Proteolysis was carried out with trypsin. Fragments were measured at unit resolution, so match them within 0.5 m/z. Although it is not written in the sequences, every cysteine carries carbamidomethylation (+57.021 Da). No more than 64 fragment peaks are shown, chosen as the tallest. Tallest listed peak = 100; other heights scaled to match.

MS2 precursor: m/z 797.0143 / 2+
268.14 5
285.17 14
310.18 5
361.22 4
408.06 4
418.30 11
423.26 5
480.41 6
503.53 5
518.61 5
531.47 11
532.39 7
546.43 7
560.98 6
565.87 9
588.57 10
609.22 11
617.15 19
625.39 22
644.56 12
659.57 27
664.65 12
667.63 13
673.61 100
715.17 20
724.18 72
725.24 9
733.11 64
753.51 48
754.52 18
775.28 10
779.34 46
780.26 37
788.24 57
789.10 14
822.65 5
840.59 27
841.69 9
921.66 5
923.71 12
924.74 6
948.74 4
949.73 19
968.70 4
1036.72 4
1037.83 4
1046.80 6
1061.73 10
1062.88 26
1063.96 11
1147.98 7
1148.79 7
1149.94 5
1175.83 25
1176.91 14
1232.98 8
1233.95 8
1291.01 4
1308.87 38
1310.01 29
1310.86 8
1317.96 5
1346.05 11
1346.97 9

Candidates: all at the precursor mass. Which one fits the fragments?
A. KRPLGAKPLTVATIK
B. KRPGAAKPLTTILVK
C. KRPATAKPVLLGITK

The answer is C. Count the b and y ions that match: 10 for A, 5 for B and 20 for C.

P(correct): 0.99
Fragment matches:
- 361.22: y3
- 418.30: y4
- 531.47: y5
- 644.56: y6
- 840.59: y8
- 968.70: y9
- 1308.87: y13
- 733.11: y14 2+
- 285.17: b2
- 625.39: b6
- 753.51: b7
- 949.73: b9
- 1175.83: b11
- 588.57: b11 2+
- 617.15: b12 2+
- 1346.05: b13
- 673.61: b13 2+
- 268.14: b2-NH3
- 921.66: a9
- 1317.96: a13
- 724.18: b14 2+ or y14-H2O 2+
- 788.24: precursor-H2O 2+
- 754.52: b7 13C
- 841.69: y8 13C
- 1176.91: b11 13C
- 1310.01: y13 13C
- 1346.97: b13 13C